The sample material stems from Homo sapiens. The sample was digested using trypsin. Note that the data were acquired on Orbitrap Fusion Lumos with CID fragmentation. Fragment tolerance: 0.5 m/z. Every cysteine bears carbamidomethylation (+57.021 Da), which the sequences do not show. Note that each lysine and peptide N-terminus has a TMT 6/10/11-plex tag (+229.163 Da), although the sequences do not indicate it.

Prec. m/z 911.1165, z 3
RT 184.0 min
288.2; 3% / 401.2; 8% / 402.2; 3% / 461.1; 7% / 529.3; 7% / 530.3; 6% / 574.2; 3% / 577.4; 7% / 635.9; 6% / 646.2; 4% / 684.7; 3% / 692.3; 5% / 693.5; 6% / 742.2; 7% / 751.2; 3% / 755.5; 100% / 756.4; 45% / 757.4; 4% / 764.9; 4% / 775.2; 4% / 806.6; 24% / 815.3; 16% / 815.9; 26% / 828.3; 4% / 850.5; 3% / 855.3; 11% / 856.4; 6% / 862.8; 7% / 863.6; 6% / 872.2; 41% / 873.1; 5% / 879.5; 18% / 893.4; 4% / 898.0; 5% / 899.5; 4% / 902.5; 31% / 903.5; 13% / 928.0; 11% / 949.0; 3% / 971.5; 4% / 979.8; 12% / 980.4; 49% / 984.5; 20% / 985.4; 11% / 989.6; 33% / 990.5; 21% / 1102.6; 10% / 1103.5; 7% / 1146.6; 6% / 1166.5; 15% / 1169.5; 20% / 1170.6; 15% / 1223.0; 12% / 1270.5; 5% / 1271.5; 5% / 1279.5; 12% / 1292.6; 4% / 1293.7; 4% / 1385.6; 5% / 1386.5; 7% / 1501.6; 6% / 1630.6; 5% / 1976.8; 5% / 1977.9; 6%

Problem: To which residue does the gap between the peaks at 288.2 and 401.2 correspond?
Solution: Spacing 113.0 -> leucine or isoleucine (L/I), residue mass 113.1.

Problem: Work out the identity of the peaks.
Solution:
y2	288.2
y3	401.2
y5	529.3
y7	755.5
y8	902.5
y9	989.6
y10	1102.6
b3	577.4
b4	692.3
b5	855.3
b6	984.5
b8	1169.5
b9	1270.5
b10	1385.6
b12^2+	815.3
b13^2+	872.2
b15	1976.8
b19^2+	1166.5
b20^2+	1223.0
b21^2+	1279.5
y9-18	971.5
b12-18^2+	806.6
b13-18^2+	862.8
b15-18^2+	979.8
y7 isotope	756.4
b5 isotope	856.4
y8 isotope	903.5
b6 isotope	985.4
y9 isotope	990.5
y10 isotope	1103.5
b8 isotope	1170.6
b9 isotope	1271.5
b15 isotope	1977.9

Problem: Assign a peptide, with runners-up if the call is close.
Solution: ALYDYEGQTDDELSFPEGAIIR
ID confidence: very high, 99%

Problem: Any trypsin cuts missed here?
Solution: No missed cleavages.

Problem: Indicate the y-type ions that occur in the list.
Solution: y2, y3, y5, y7, y8, y9 and y10.

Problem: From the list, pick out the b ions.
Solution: b3, b4, b5, b6, b8, b9, b10, b12, b13, b15, b19, b20 and b21.